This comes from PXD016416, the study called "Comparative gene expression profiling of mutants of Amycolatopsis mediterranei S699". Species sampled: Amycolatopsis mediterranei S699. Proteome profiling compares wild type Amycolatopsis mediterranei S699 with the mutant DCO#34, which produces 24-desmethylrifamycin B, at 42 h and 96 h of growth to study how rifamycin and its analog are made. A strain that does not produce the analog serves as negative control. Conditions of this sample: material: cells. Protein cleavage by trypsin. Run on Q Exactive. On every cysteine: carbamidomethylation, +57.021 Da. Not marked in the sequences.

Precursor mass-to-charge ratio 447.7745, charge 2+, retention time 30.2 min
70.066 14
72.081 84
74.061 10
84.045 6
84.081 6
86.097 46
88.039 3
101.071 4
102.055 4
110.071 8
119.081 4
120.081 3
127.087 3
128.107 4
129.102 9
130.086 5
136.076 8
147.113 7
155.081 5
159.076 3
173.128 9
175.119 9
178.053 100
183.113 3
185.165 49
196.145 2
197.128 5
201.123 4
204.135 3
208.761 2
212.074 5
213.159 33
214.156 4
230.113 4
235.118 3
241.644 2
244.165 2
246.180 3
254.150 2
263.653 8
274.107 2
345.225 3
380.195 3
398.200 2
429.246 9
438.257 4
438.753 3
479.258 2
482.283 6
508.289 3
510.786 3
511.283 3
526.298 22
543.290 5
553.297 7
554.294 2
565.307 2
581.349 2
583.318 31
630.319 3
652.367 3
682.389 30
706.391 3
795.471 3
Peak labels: 147.113 = y1+ +K | 204.135 = y2+ +G | 583.318 = y5+ +LEH | 682.389 = y6+ +V | 213.159 = b2+ +IV | 129.102 = y1-H2O+ | 130.086 = y1-NH3+ | 565.307 = y5-H2O+ | 185.165 = a2+ | 380.195 = LEH internal | 479.258 = VLEH internal | 72.081 = imm V | 84.045 = imm E-H2O | 84.081 = imm K-NH3 | 86.097 = imm L/I | 102.055 = imm E | 110.071 = imm H
Call: IVVLEHGK
Estimated confidence: 0.90
Formula: C41H71N11O11
Precursor error: +1.1 ppm
Backbone bonds with an ion: 4 of 7
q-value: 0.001
From protein: Multidrug ABC transporter ATPase/permease (RAM_28245, A0A9R0UAV3)
Protein's organism: Amycolatopsis mediterranei
Order taken from the database: I1-V2, L4-H6